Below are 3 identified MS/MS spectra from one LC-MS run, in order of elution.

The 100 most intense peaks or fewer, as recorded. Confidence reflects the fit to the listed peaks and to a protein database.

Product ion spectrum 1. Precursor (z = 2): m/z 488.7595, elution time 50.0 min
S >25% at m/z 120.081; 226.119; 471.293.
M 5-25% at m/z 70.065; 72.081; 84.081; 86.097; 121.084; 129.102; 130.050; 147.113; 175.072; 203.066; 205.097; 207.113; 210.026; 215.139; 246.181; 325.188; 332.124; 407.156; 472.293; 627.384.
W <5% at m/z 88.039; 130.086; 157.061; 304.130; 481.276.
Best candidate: DSFGVPQVK 99%
Matched peaks:
| m/z | ion |
|---|---|
| 120.081 | imm F |
| 471.293 | y4 |
| 226.119 | PQ internal |
| 325.188 | VPQ internal |
| 175.072 | a2 |
| 72.081 | imm V |
| 70.065 | imm P |
| 472.293 | y4 M+1 |
| 246.181 | y2 |
| 627.384 | y6 |
| 203.066 | b2 |
| 129.102 | y1-H2O |
| 147.113 | y1 |
| 407.156 | b4 |
| 332.124 | b3-H2O |
| 84.081 | imm K-NH3 |
| 205.097 | FG internal |
| 121.084 | imm F M+1 |
| 88.039 | a1 |
| 130.086 | y1-NH3 |

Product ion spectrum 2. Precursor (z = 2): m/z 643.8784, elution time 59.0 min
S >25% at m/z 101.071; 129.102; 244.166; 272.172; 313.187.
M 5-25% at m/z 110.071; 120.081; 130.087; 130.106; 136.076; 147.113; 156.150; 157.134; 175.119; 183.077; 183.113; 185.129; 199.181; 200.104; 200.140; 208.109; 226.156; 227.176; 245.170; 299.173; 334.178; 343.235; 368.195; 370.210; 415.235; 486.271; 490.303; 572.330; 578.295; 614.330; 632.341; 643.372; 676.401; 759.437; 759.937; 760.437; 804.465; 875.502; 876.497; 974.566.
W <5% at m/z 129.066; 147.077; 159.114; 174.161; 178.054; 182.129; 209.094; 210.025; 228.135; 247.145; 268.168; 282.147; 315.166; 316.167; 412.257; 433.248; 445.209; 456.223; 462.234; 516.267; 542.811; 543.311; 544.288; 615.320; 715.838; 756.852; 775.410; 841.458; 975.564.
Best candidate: IAQVAQSVFVPK 99%
Matched peaks:
| m/z | ion |
|---|---|
| 129.102 | y1-H2O |
| 244.166 | y2 |
| 101.071 | imm Q |
| 313.187 | b3 |
| 185.129 | b2 |
| 157.134 | a2 |
| 147.113 | y1 |
| 875.502 | y8 |
| 120.081 | imm F |
| 130.106 | y1-H2O M+1 |
| 299.173 | AQV internal |
| 130.087 | y1-NH3 |
| 226.156 | y2-H2O |
| 343.235 | y3 |
| 974.566 | y9 |
| 245.170 | y2 M+1 |
| 804.465 | y7 |
| 676.401 | y6 |
| 490.303 | y4 |
| 370.210 | AQVA internal |
| 334.178 | SVF internal |
| 433.248 | SVFV internal |
| 975.564 | y9 M+1 |
| 316.167 | SVF-H2O internal |
| 543.311 | y10-H2O^2 M+1 |
| 542.811 | y10-H2O^2 |
| 462.234 | QSVF internal |
| 412.257 | b4 |
| 315.166 | QSV internal |

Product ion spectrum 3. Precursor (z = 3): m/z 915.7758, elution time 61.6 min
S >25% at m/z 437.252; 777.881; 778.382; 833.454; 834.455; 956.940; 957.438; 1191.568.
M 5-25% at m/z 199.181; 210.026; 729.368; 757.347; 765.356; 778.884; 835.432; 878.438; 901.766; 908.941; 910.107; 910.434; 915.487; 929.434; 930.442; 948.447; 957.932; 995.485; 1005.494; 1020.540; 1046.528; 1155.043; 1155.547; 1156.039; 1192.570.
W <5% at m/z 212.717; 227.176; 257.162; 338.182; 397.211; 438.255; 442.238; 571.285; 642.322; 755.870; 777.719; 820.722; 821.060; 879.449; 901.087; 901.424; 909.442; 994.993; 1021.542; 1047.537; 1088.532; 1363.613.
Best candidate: VGEREGEATPTRVGDGEGDPLADYVR 90%
Matched peaks:
| m/z | ion |
|---|---|
| 833.454 | y7 |
| 956.940 | b19^2 |
| 777.881 | b15^2 |
| 957.438 | b19^2 M+1 |
| 778.382 | b15^2 M+1 |
| 437.252 | y3 |
| 834.455 | y7 M+1 |
| 1191.568 | y11 |
| 957.932 | b19^2 M+2 |
| 1155.547 | b23^2 M+1 |
| 1192.570 | y11 M+1 |
| 1155.043 | b23^2 |
| 778.884 | b15^2 M+2 |
| 757.347 | b7 |
| 929.434 | b9 |
| 1156.039 | b23^2 M+2 |
| 1005.494 | y9 |
| 908.941 | y17^2 |
| 910.107 | prec-NH3^3 |
| 930.442 | b9 M+1 |
| 910.434 | prec-NH3^3 M+1 |
| 994.993 | y19^2 |
| 438.255 | y3 M+1 |
| 642.322 | b12^2 |
| 1363.613 | y13 |
| 909.442 | y17^2 M+1 |
| 1088.532 | b22-H2O^2 |
| 571.285 | b5 |
| 257.162 | y2-NH3 |
| 442.238 | b4 |
| 397.211 | DPLA internal |

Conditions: Origin (species): Toxoplasma gondii RH. The study looks for proteins that interact with the Toxoplasma gondii guanylate cyclase (GC) complex using BioID proximity labeling. Tachyzoites expressing endogenously tagged GC-BirA-3HA and parental untagged tachyzoites were labeled with biotin, and biotinylated proteins were captured on streptavidin beads and identified by LC-MS/MS, with two biological replicates per line. Sample conditions: strain: RH; material: tachyzoites (purified from human foreskin fibroblasts); treatment: biotin 160 µM; time: 18 h; medium: D10 medium on human foreskin fibroblasts; extract: streptavidin pull-down of biotinylated proteins, on-bead trypsin digest. Peptides were generated by digestion with trypsin. MS instrument: Q Exactive.